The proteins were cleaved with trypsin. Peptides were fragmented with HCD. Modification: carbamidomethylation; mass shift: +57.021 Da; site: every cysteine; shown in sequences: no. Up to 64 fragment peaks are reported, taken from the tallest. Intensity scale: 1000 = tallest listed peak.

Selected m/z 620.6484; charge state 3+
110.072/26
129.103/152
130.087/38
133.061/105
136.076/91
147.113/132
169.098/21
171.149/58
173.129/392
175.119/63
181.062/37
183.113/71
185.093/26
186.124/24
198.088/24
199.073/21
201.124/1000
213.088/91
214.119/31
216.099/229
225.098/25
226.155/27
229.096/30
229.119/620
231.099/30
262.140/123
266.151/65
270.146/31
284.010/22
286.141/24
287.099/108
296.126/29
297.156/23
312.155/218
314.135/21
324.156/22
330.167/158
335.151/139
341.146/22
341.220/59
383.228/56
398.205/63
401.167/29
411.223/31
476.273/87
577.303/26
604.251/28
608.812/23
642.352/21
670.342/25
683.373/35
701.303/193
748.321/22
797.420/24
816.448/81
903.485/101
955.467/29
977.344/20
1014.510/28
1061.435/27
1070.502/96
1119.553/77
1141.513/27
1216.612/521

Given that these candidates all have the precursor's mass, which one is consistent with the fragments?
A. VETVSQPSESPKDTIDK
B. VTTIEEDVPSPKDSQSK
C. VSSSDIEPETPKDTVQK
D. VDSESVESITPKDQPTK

A, VETVSQPSESPKDTIDK.

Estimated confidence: 99%
Peak annotations: y1-H2O (129.103), y1-NH3 (130.087), y1 (147.113), internal PS (185.093), internal SQ-H2O (198.088), a2 (201.124), internal ET-H2O (213.088), internal SQ (216.099), internal PK (226.155), b2 (229.119), internal ET (231.099), y2 (262.140), internal PSE-H2O (296.126), b3-H2O (312.155), internal PSE (314.135), b3 (330.167), internal PSES (401.167), b4-H2O (411.223), y4 (476.273), y11 2+ (608.812), internal PKDTID (670.342), y7 (816.448), y8 (903.485), y9-H2O (1014.510), y10 (1119.553), y11 (1216.612)
Probably mixed in: DGNVTCEREVPGPDCR [z=3] - y1 (175.119), b3 (287.099), y2 (335.151), y5 (604.251), y6 (701.303), b9 (1061.435)